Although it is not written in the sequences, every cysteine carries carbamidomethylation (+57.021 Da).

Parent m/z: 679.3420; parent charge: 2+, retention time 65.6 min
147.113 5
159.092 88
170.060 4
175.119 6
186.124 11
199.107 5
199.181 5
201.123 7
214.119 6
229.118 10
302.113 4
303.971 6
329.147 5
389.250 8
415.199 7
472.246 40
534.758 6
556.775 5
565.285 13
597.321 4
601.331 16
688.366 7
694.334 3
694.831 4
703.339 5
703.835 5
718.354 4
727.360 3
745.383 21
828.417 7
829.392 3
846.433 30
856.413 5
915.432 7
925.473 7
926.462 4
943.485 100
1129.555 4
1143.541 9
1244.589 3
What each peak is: 943.49 = y(9); 159.09 = immonium W; 472.25 = y(9)++; 846.43 = y(8); 745.38 = y(7); 601.33 = y(5); 565.29 = y(10)++; 229.12 = b(2); 389.25 = y(3); 201.12 = a(2); 828.42 = y(8)-H2O; 688.37 = y(6); 925.47 = y(9)-H2O; 415.20 = b(3); 175.12 = y(1); 556.78 = y(10)-NH3++; 199.11 = internal-PT; 302.11 = internal-DW; 926.46 = y(9)-NH3; 1129.56 = y(10); 1244.59 = y(11)
Match: IDWPTGSPDTIR - secure, 99%
Molecular formula: C60H92N16O20
Mass error: +1.5 ppm
Bond coverage: 9 of 11
From protein: Synaptobrevin homolog YKT6 (YKT6, Q3T000)
Location: 108-119
Organism: Bos taurus
Precursor neutral mass: 1356.669 Da
Stretches of unproven order: P8-D9, T10-I11

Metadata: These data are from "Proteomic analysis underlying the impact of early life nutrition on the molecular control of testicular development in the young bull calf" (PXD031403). Taxonomy: Bos taurus. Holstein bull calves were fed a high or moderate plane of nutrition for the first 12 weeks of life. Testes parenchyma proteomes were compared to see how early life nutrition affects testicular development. The protease used was trypsin. Setup: Q Exactive, HCD.